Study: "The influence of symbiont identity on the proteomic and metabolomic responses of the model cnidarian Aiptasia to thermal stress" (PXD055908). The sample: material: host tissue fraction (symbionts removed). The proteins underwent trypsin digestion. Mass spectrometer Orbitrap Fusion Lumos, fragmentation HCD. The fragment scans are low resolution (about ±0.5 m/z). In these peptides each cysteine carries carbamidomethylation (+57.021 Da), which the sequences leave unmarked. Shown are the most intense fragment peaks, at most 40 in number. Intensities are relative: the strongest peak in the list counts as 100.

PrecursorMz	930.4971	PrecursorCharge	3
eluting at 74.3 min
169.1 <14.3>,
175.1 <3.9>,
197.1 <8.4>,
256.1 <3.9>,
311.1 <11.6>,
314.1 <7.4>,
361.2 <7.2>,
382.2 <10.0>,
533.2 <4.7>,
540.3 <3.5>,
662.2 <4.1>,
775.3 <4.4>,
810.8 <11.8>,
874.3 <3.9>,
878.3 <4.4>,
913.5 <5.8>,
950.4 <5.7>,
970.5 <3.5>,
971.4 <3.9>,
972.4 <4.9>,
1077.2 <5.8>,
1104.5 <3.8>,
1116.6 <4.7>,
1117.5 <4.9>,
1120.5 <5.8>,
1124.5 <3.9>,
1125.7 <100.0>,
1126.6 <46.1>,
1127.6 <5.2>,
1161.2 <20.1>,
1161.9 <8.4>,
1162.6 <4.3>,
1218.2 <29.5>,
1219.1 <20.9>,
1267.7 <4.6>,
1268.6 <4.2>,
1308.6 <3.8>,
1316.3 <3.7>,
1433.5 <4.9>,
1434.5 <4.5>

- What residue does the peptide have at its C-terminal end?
  Arginine [R].

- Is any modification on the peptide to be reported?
  No.

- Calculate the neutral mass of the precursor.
  2788.469 Da, calculated as (m/z − 1.00728) × 3.

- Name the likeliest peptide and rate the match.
  SAPVNAPTLIRPLPEETEVLEGDSVR
Est. probability: 99%

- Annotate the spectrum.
  1125.7 -> y20 2+, 1218.2 -> y22 2+, 1161.2 -> y21 2+, 169.1 -> b4-H2O 2+, 361.2 -> y3, 913.5 -> y16 2+, 1077.2 -> y19 2+, 1116.6 -> y20-H2O 2+, 533.2 -> y5, 1267.7 -> y23 2+, 775.3 -> y7, 662.2 -> y6, 874.3 -> y8, 175.1 -> y1, 1104.5 -> y10, 1316.3 -> y24 2+, 540.3 -> b6